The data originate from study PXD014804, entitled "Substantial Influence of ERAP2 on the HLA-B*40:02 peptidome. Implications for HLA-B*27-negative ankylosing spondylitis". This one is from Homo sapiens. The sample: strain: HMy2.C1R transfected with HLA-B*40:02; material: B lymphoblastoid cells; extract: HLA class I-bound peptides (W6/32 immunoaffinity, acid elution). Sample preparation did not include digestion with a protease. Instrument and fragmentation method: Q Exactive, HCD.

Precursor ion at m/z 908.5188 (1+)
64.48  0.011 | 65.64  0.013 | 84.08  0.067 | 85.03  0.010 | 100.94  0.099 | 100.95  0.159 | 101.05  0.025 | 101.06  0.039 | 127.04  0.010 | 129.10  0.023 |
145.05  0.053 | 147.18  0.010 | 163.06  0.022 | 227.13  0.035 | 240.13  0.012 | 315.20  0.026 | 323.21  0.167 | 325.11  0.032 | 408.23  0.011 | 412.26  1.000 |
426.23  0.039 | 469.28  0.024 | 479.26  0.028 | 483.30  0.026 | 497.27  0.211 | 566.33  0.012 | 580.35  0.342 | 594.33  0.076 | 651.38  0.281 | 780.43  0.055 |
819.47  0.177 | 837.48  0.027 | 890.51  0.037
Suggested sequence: KEAPAPPKA
Estimated probability: 0.99
Formula: C41H69N11O12; Calculated monoisotopic mass: 907.5127 Da; Mass error: -1.3 ppm; Taxon: Homo sapiens; Neutral mass: 907.512 Da
Marked peaks: 315.20 y3, 412.26 y4, 483.30 y5, 580.35 y6, 651.38 y7, 780.43 y8, 426.23 b4, 497.27 b5, 594.33 b6, 819.47 b8, 408.23 b4-H2O, 479.26 b5-H2O, 469.28 a5, 566.33 a6, 890.51 precursor-H2O, 240.13 internal APA, 323.21 internal PPK, 84.08 Imm-K-NH3